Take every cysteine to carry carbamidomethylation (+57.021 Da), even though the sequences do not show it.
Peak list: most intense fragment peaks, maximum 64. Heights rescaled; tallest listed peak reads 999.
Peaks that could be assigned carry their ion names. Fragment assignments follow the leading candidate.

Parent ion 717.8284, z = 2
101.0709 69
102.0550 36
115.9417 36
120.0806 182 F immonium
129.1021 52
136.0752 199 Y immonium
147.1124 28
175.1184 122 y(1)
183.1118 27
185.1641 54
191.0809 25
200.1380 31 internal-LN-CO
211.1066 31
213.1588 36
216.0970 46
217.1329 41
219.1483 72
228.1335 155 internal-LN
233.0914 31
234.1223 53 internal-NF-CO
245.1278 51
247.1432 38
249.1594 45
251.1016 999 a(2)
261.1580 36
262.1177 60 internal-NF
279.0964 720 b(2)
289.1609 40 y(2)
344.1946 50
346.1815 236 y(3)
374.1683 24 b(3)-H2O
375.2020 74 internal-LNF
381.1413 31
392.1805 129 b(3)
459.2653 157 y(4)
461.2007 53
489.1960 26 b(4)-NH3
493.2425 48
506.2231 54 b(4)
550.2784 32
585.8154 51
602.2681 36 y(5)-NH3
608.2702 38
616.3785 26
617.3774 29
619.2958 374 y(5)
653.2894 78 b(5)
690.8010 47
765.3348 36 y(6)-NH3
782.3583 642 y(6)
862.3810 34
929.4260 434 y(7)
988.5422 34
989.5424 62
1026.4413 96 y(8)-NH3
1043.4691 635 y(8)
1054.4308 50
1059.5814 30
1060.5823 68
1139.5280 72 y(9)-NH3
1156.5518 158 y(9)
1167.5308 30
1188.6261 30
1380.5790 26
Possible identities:
1) DYLNFYCLGNR (99%)
Modifications: only the fixed ones; Molecular formula: C64H91N17O19S; Calculated monoisotopic mass: 1433.6398 Da; Error: +1.7 ppm; Share of listed intensity explained: 79%; Bonds covered: 9 of 10; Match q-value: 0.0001; Neutral mass: 1433.642 Da; Order not shown by the fragments: D1-Y2

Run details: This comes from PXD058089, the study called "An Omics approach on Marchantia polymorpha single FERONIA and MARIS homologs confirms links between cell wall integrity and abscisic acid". The sample derives from Marchantia polymorpha. Digestion: trypsin. The peptide ions were fragmented by HCD; the mass spectrometer was Q Exactive Plus.